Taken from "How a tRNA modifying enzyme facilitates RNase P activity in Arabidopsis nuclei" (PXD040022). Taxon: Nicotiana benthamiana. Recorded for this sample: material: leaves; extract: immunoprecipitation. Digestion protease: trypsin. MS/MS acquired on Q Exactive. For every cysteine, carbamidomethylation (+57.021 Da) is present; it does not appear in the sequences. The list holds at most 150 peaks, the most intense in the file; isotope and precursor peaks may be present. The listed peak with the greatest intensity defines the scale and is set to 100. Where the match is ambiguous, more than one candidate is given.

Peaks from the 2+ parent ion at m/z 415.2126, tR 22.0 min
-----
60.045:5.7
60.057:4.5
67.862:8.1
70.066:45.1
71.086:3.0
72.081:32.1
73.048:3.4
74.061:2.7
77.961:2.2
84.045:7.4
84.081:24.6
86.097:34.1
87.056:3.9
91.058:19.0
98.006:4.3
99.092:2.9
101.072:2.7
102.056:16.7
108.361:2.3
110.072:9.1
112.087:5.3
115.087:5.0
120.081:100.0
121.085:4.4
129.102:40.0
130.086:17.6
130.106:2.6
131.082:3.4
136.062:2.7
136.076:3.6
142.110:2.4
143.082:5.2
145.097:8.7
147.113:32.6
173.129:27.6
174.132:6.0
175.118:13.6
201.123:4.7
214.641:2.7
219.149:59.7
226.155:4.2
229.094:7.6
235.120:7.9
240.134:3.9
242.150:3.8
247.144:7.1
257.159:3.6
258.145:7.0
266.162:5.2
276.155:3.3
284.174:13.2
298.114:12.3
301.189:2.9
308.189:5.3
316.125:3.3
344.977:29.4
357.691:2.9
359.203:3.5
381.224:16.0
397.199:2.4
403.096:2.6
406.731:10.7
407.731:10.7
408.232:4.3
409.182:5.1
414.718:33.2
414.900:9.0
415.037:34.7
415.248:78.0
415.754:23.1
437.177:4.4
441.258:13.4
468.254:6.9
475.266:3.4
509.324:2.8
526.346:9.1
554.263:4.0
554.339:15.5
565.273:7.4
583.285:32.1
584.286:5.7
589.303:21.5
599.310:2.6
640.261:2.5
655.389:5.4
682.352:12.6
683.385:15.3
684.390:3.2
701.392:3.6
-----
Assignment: FVDSPHK
ID confidence: confident
Chemical formula: C38H56N10O11
Calculated monoisotopic mass: 828.4130 Da
Precursor error: -2.8 ppm
Backbone bonds with an ion: 6 of 6
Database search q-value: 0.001
Order not fixed by the main ion series: none
Assigned peaks: {"147.113": "y1", "284.174": "y2", "381.224": "y3", "468.254": "y4", "583.285": "y5", "682.352": "y6", "247.144": "b2", "129.102": "y1-H2O", "130.086": "y1-NH3", "266.162": "y2-H2O", "565.273": "y5-H2O", "219.149": "a2", "235.120": "int. PH", "437.177": "int. DSPH", "60.045": "imm S", "70.066": "imm P", "72.081": "imm V", "84.081": "imm K-NH3", "110.072": "imm H", "120.081": "imm F", "121.085": "imm F 13C", "130.106": "y1-H2O 13C", "584.286": "y5 13C"}